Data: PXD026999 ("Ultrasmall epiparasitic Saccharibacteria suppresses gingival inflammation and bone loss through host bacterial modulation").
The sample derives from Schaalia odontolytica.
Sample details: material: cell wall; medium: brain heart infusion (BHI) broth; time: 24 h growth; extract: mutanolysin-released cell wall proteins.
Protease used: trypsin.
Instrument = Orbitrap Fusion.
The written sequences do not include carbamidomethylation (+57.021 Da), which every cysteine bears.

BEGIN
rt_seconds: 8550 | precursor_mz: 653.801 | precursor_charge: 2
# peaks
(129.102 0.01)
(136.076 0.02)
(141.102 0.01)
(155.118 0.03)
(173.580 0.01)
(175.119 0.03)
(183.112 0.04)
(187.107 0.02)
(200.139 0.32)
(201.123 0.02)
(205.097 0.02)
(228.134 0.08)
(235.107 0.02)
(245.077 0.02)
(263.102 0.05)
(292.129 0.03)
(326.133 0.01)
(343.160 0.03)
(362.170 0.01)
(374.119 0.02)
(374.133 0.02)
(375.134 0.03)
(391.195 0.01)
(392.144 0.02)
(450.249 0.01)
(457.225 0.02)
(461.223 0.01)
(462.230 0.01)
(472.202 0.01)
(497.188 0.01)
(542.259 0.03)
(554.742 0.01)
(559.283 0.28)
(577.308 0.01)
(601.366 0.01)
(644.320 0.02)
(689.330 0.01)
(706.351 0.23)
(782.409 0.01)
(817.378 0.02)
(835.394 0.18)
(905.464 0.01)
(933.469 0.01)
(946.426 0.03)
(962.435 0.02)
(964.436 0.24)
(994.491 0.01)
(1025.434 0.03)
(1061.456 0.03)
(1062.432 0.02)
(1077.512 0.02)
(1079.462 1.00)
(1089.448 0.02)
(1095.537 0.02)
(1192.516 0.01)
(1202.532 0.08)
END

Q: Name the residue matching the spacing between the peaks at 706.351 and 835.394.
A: The gap is 129.043, which matches glutamate (E), residue mass 129.043.

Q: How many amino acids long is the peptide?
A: The peptide is 11 residues long.

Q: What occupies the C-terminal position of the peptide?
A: R, that is, arginine.

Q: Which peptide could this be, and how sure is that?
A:
1. NIDEEFPASER [99%]

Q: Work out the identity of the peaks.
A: 175.12 (y1), 200.14 (a2), 228.13 (b2), 245.08 (DE internal), 326.13 (b3-17), 343.16 (b3), 374.12 (DEE internal), 391.20 (y3), 462.23 (y4), 472.20 (b4), 542.26 (y5-17), 559.28 (y5), 689.33 (y6-17), 706.35 (y6), 817.38 (y7-18), 835.39 (y7), 946.43 (y8-18), 964.44 (y8), 1061.46 (y9-18), 1062.43 (y9-17), 1079.46 (y9)

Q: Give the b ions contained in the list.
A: b2, b3 and b4.